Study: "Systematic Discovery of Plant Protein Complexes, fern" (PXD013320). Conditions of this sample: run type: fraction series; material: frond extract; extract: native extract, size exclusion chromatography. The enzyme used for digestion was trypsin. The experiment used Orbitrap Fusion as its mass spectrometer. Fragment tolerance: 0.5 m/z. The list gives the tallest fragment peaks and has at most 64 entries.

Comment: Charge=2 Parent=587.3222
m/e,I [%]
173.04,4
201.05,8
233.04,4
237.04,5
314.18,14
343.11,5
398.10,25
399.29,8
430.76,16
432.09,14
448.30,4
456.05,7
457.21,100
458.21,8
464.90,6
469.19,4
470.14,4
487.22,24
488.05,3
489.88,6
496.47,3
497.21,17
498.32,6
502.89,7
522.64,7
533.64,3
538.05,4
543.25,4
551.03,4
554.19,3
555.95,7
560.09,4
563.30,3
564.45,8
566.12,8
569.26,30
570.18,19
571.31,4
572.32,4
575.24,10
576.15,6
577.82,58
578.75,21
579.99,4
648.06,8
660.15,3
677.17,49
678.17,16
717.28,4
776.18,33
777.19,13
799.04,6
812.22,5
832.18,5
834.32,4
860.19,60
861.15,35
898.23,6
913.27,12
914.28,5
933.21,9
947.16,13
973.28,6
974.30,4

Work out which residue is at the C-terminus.
The residue is arginine (R).

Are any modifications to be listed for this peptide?
Modifications to report: none.

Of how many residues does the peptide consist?
Residue count: 11.

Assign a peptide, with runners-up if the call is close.
FIHVSSAGVTR (confidence 99%)

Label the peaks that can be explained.
457.21 y9++
577.82 prec-H2O++
677.17 y7
776.18 y8
398.10 b3
497.21 b4
678.17 y7 M+1
432.09 y4
777.19 y8 M+1
913.27 y9
566.12 b5-H2O
399.29 b3 M+1
898.23 b9
498.32 b4 M+1
914.28 y9 M+1
469.19 a4
233.04 a2
660.15 y7-NH3

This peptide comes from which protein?
Uncharacterized protein (KP509_38G046400, A0A8T2Q3I6), residues 444 to 454.

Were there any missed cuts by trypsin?
No.